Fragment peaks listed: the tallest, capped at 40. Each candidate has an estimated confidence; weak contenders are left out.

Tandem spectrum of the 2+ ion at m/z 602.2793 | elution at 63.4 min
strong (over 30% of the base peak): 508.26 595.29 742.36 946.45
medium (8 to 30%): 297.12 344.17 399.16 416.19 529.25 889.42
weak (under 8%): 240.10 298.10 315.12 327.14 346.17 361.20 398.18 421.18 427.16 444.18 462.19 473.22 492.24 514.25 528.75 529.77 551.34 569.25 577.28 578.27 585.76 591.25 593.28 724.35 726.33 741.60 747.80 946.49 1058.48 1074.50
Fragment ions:
- 361.20: y2+
- 508.26: y3+
- 595.29: y4+
- 742.36: y5+
- 889.42: y6+
- 946.45: y7+
- 1074.50: y8+
- 315.12: b3+
- 462.19: b4+
- 344.17: y2-NH3+
- 577.28: y4-H2O+
- 578.27: y4-NH3+
- 724.35: y5-H2O+
- 528.75: y8-H2O++
- 529.25: y8-NH3++
- 240.10: b2-H2O+
- 297.12: b3-H2O+
- 298.10: b3-NH3+
- 444.18: b4-H2O+
- 591.25: b5-H2O+
- 593.28: parent-H2O++
- 421.18: internal-SFW
Peptide matches: {"EQGFFSFWR": "confident"}
Mods: none | Formula: C59H74N14O14 | Intensity explained: 85% | Backbone bonds with an ion: 7 of 8 | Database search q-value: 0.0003 | Observed mass: 1202.544 Da | Order taken from the database: W8-R9

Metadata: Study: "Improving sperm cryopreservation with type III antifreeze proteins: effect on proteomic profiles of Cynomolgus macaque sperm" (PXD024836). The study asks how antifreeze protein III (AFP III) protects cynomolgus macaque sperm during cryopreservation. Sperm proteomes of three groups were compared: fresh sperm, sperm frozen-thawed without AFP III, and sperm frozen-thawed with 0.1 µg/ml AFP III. Enzyme: trypsin. Acquired on timsTOF Pro.